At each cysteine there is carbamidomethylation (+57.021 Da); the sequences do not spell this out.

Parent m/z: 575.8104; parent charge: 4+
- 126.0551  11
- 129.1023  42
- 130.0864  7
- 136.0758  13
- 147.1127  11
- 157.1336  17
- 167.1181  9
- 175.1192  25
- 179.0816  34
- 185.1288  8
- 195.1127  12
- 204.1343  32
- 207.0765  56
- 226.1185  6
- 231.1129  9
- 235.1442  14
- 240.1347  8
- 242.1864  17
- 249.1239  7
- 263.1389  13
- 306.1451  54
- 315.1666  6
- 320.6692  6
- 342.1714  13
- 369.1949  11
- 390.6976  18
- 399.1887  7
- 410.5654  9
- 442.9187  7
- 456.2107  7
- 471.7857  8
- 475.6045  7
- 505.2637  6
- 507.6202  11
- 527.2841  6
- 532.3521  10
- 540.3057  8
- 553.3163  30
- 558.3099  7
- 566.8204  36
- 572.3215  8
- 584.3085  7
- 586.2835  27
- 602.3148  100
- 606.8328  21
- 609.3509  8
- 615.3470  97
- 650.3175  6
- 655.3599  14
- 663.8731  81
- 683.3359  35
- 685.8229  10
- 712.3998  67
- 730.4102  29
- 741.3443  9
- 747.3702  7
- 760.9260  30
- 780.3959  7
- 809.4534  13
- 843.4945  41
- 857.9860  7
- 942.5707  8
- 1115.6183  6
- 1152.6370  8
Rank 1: (carb)-ALDDKPPPPPPPVGNRPSIHR
Probability: 90%
Modified residues: carbamylation on the N-terminus
Molecular formula: C102H162N32O29
Calculated mass: 2299.2185 Da
Error: -2.6 ppm
Share of listed intensity explained: 46%
Protein's organism: Homo sapiens
Peaks accounted for: 167.1181 int(PP-CO) | 175.1192 y1+ | 195.1127 int(PP) | 315.1666 a3+ | 342.1714 b6++ | 390.6976 b7++ | 410.5654 y11+++ | 442.9187 y12+++ | 456.2107 int(DDKP) | 507.6202 y14+++ | 558.3099 y10-NH3++ | 566.8204 y10++ | 572.3215 y16+++ | 586.2835 b5+ | 606.8328 y11-NH3++ | 609.3509 y5+ | 615.3470 y11++ | 655.3599 y12-NH3++ | 663.8731 y12++ | 683.3359 b6+ | 712.3998 y13++ | 760.9260 y14++ | 780.3959 b7+ | 809.4534 y15++ | 857.9860 y16++

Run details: Biological source: Homo sapiens. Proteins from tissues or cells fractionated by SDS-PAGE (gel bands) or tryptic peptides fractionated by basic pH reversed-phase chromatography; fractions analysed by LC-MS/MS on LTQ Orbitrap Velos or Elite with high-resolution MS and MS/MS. Sample conditions: clinical group: histologically normal; time: adult; material: monocytes; extract: basic reversed-phase peptide fractionation; method: basic reversed-phase fractionation, LTQ Orbitrap Elite; fraction: 02. Protease: trypsin. Ions fragmented via HCD.